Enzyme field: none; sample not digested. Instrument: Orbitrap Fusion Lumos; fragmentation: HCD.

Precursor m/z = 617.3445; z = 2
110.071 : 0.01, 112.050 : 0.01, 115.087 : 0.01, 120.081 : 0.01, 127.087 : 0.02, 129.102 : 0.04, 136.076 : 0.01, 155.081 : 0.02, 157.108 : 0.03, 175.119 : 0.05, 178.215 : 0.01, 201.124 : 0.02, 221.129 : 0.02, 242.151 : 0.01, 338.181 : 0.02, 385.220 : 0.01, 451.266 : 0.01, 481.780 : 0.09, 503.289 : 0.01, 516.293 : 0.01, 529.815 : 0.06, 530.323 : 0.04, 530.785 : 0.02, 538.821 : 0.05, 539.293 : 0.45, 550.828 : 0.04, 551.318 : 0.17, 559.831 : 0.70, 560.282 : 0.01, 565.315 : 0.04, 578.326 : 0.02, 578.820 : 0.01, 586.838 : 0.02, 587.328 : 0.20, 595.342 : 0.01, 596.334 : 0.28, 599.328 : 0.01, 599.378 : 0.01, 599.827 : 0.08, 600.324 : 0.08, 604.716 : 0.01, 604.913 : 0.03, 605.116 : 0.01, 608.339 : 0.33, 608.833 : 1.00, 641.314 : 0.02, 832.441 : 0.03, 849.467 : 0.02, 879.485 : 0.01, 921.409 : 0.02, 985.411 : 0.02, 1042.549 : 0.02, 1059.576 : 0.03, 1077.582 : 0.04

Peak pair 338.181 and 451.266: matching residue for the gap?
Delta = 113.085; match: leucine or isoleucine (L/I) (residue mass 113.084).

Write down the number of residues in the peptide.
9 residues in total.

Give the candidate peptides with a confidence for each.
DIRNQRIYR [very strong]

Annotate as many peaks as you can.
175.119: y1 +R | 338.181: y2 +Y | 451.266: y3 +I | 849.467: y6 +NQR | 503.289: y7(2+) +R | 559.831: y8(2+) +I | 385.220: b3 +DIR | 1059.576: b8 | 157.108: y1-H2O | 832.441: y6-NH3 | 551.318: y8-NH3(2+) | 879.485: b7-NH3 | 1042.549: b8-NH3 | 201.124: a2 | 608.339: precursor-H2O(2+) | 608.833: precursor-NH3(2+) | 136.076: Imm-Y

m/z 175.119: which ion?
The signal at m/z 175.119 corresponds to y1, namely the last residue (R), charge 1+.

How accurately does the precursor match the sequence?
Expected m/z 617.3442; deviation +0.5 ppm.

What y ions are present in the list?
y1, y2, y3, y6, y7 and y8.